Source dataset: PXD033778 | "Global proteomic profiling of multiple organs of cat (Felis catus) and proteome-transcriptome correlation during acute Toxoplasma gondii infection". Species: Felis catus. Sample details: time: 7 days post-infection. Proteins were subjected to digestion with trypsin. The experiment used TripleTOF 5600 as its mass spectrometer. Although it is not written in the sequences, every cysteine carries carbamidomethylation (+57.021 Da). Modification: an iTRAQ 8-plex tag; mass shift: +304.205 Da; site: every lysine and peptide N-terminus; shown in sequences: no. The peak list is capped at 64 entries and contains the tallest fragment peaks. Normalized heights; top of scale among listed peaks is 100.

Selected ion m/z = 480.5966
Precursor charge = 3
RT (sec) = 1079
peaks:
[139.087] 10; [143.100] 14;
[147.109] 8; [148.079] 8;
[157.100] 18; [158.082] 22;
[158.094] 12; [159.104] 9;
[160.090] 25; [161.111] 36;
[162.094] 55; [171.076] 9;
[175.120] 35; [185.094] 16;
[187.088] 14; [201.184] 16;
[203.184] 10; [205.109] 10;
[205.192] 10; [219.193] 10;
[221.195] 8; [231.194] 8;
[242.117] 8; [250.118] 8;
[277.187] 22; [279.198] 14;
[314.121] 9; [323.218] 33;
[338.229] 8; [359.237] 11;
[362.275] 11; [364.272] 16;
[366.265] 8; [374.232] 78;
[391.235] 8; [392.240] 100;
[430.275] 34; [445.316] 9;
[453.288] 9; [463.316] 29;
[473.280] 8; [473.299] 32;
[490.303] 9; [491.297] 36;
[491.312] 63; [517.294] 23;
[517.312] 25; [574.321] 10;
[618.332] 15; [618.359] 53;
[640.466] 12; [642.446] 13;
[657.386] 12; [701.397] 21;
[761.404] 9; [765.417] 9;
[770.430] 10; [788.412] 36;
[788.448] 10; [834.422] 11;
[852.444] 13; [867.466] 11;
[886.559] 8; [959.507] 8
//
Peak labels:
175.120: y1
359.237: y3
430.275: y4
517.312: y5
618.359: y6
392.240: b1
491.312: b2
158.094: y1-17
701.397: y7-64
834.422: y8-18
473.299: b2-18
657.386: b4-18
463.316: a2
Putative peptide: SVPSM(ox)TSAALR (high)
PTMs: oxidation on M5
Formula: C53[13C]7H106N17[15N]O20S
Mass error: -5.3 ppm
Explained intensity: 35%
Backbone bonds with an ion: 7 of 10
Order not fixed by the main ion series: P3-M5, A9-L10